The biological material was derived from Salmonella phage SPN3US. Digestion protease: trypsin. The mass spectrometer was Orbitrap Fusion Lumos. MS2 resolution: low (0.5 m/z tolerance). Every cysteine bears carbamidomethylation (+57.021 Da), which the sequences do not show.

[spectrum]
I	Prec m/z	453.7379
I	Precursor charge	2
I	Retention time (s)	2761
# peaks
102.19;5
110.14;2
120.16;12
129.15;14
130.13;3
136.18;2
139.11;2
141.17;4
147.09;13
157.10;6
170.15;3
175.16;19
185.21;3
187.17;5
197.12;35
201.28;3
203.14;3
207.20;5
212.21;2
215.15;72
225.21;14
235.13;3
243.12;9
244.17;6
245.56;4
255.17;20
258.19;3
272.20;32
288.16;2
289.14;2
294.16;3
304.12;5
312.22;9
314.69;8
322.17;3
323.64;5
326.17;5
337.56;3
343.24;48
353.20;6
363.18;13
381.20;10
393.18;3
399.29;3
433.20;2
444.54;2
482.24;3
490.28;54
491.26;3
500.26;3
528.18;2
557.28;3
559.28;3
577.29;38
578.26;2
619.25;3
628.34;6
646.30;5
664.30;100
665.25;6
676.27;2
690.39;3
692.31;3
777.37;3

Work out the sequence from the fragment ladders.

Taking the precursor at m/z 453.7379 with its charge of 2+, we get a neutral mass of 905.461 Da.

From a start of water plus a proton (19.018), the y ions read from the C-terminal end:
y1 175.16: +156.14 = R
y2 272.20: +97.04 = P
y3 343.24: +71.04 = A
y4 490.28: +147.04 = F
y5 577.29: +87.01 = S
y6 664.30: +87.01 = S
y7 777.37: +113.07 = L/I
From the end of the y ladder to the whole peptide (MH+): 129.10 = E

Sequence matched: ELSSFAPR (theoretical mass 905.461 Da). Caveat: nothing in these steps tells L from I.

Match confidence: 99%
Identified fragments:
175.16 → y1 +R
272.20 → y2 +P
343.24 → y3 +A
490.28 → y4 +F
577.29 → y5 +S
664.30 → y6 +S
777.37 → y7 +L
243.12 → b2 +EL
157.10 → y1-H2O
255.17 → y2-NH3
326.17 → y3-NH3
559.28 → y5-H2O
646.30 → y6-H2O
225.21 → b2-H2O
312.22 → b3-H2O
399.29 → b4-H2O
215.15 → a2
120.16 → immonium F
491.26 → y4 isotope
578.26 → y5 isotope
665.25 → y6 isotope